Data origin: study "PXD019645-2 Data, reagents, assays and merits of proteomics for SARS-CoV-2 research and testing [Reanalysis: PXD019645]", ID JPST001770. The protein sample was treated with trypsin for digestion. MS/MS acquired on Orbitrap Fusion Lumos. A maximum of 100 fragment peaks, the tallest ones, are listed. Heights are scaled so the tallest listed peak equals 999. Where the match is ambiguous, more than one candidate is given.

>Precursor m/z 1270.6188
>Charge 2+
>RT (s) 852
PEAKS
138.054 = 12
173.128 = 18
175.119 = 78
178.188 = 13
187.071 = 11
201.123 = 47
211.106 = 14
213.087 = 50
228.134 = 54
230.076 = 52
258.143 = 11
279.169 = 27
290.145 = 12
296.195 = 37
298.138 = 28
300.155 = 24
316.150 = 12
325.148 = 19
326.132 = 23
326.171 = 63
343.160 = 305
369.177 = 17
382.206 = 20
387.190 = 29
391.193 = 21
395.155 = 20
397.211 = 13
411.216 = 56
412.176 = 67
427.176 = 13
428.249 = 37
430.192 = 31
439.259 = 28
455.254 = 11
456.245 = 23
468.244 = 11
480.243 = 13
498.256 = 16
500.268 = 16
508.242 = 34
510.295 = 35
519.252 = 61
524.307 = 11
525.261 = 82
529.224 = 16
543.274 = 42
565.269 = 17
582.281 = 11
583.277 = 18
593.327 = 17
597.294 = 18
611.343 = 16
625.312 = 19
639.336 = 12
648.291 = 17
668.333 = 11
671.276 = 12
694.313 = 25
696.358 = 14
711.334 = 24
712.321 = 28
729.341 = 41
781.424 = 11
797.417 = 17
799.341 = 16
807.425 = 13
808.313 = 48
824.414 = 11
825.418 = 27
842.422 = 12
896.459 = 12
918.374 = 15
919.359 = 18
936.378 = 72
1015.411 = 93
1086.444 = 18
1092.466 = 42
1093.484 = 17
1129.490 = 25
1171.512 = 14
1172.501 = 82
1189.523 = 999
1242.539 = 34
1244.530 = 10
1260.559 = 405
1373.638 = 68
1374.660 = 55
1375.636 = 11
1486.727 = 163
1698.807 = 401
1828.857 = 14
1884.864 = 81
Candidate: LNDISLGEPDLLAPGVQC(cam)EQTDR
Confidence: 0.99
Mods: carbamidomethylation on C18 | Molecular formula: C106H174N30O40S | Precursor mass error: +0.2 ppm | Intensity explained: 78% | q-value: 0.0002 | Measured neutral mass: 2539.223 Da | Order taken from the database: L1-N2, G7-E8, P9-D10, G15-V16
Fragment assignments:
y10 1189.523
y11 1260.559
y15 1698.807
b3 343.160
y13 1486.727
b5-H2O 525.261
y10-NH3 1172.501
y17 1884.864
y1 175.119
y7 936.378
y12 1373.638
int(PDL) 326.171
y4 519.252
b2 228.134
int(ND) 230.076
int(PD) 213.087
y6 808.313
int(IS) 201.123
y9 1092.466
b5 543.274
a4 428.249
int(PDLLA) 510.295
y11-H2O 1242.539
int(NDIS) 430.192
int(DIS-H2O) 298.138
int(LGE) 300.155
b4 456.245
b3-NH3 326.132
y3 391.193
int(PGVQ) 382.206
b3-H2O 325.148
int(IS-CO) 173.128
y7-NH3 919.359
y5 648.291
y7-H2O 918.374
b7-NH3 696.358
y10-H2O 1171.512
b2-NH3 211.106
b8 842.422
int(DIS) 316.150
y2 290.145
b6-NH3 639.336
int(PGVQC(cam)E) 671.276
int(SLG) 258.143
b8-H2O 824.414
int(GE) 187.071